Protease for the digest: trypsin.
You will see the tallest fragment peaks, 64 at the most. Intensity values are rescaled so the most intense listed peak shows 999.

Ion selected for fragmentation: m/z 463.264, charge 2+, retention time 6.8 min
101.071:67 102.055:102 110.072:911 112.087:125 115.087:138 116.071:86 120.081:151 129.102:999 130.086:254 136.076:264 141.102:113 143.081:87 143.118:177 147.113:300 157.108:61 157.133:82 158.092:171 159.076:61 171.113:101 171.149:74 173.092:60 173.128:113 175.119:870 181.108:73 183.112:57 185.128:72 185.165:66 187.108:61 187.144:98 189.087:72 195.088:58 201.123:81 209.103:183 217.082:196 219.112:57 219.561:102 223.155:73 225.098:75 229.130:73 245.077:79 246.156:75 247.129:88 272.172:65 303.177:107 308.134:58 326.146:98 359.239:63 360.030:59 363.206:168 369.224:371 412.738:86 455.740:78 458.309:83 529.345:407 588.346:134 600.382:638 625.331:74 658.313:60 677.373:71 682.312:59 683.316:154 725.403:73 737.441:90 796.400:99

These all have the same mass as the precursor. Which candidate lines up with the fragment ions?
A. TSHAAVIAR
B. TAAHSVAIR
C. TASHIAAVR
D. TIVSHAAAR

A
The number of matched b and y ions is 11 for A, 5 for B, 4 for C and 3 for D.

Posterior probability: 0.99
Fragment assignments:
* 110.07 = Imm-H
* 112.09 = Imm-R-NH3
* 115.09 = internal AA-CO
* 143.08 = internal AA
* 143.12 = internal AV-CO
* 157.11 = y1-H2O
* 157.13 = internal IA-CO
* 158.09 = y1-NH3
* 171.11 = internal AV
* 175.12 = y1
* 181.11 = internal HA-CO
* 185.13 = internal IA
* 189.09 = b2
* 209.10 = internal HA
* 225.10 = internal SH
* 229.13 = y2-NH3
* 246.16 = y2
* 308.13 = b3-H2O
* 326.15 = b3
* 359.24 = y3
* 369.22 = y7++
* 412.74 = y8++
* 458.31 = y4
* 529.35 = y5
* 600.38 = y6
* 737.44 = y7